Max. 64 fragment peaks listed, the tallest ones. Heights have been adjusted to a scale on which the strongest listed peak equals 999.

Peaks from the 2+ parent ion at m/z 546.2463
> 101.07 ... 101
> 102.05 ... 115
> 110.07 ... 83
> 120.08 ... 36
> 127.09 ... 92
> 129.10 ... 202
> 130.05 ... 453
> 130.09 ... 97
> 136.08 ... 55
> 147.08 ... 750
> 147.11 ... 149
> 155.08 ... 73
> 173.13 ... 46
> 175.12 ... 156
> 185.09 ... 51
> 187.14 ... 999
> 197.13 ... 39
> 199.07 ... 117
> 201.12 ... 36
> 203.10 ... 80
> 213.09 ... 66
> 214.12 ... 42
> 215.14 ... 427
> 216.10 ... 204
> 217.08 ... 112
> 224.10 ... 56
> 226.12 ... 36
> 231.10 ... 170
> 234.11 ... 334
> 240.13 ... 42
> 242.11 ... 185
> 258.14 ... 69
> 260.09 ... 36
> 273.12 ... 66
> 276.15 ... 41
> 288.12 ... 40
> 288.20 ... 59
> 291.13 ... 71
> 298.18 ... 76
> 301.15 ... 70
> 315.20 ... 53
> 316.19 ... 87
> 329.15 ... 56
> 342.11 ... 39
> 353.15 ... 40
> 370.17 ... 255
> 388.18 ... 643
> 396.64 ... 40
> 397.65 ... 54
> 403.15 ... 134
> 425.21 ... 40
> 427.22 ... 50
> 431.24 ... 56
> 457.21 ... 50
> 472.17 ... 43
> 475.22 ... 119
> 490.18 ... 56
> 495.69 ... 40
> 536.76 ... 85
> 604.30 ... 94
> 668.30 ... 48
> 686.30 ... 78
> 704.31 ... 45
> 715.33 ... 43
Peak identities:
  101.07 imm(Q)
  102.05 imm(E)
  127.09 int. PG-CO
  130.05 y1-NH3
  147.08 y1
  155.08 int. PG
  185.09 int. SP
  187.14 a2
  197.13 b2-H2O
  203.10 int. TE-CO
  213.09 int. TE-H2O
  215.14 b2
  216.10 y2-H2O
  217.08 y2-NH3
  224.10 int. SPG-H2O
  231.10 int. TE
  234.11 y2
  242.11 int. SPG
  260.09 int. GDS
  273.12 y3-H2O
  288.12 int. TEG
  291.13 y3
  298.18 b3-H2O
  316.19 b3
  329.15 int. SPGS
  370.17 y4-H2O
  388.18 y4
  403.15 int. TEGD
  427.22 b4-H2O
  457.21 y5-H2O
  475.22 y5
  686.30 b7-H2O
  704.31 b7
Match: TLTEGDSPGSQ
How sure: very strong
Theoretical neutral mass: 1090.4778 Da
Backbone bonds with an ion: 7 of 10
Observed mass: 1090.478 Da

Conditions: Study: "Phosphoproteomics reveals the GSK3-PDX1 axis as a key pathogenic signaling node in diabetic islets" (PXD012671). The study covers Homo sapiens and Mus musculus. Sample details: material: pancreatic islets. Enzyme used for proteolysis: trypsin. Fragmentation was carried out by HCD, with Q Exactive as the instrument.